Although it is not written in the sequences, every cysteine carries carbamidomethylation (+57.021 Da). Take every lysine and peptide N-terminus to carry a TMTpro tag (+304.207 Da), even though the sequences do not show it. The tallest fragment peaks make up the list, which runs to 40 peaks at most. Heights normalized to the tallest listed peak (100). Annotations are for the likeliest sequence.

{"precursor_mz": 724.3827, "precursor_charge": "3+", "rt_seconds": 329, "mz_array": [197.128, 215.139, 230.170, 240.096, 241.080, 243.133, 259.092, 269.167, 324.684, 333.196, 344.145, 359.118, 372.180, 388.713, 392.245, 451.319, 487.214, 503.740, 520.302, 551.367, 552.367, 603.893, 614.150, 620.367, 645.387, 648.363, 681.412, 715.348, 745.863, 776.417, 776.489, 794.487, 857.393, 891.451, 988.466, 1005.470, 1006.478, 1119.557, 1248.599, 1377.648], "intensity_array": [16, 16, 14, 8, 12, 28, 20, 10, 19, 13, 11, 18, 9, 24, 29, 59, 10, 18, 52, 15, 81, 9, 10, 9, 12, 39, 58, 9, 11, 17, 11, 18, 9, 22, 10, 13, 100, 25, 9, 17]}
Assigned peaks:
451.319 y1 +K
552.367 y2 +T
681.412 y3 +E
794.487 y4 +L
392.245 b1 +S
520.302 b2 +Q
648.363 b3 +Q
776.417 b4 +Q
891.451 b5 +D
1006.478 b6 +D
1119.557 b7 +I
1248.599 b8 +E
1377.648 b9 +E
776.489 y4-H2O
988.466 b6-H2O
620.367 a3
215.139 int. IE-CO
241.080 int. EE-H2O
243.133 int. IE
259.092 int. EE
344.145 int. DDI
359.118 int. QDD
Interpretation: SQQQDDIEELETK
Probability: 99%
Calculated mass: 2170.1251 Da | Mass error: +0.6 ppm | Explained intensity: 74% | Cleavages seen: 12 of 12 | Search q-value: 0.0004 | Protein match: Serine/threonine-protein kinase WNK1 (WNK1, Q9H4A3) | Position in protein: 198-210 | Order not shown by the fragments: none

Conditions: Sample organism: Homo sapiens. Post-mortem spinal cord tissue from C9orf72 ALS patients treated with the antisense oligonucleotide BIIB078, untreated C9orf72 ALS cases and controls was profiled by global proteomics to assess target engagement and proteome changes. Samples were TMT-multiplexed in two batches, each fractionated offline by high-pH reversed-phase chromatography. Sample details: run type: fraction series; material: spinal cord tissue; extract: high-pH reversed-phase peptide fraction; fraction: 28. The proteins were cleaved with trypsin. Tandem mass spectra were obtained on Orbitrap Astral by means of HCD fragmentation.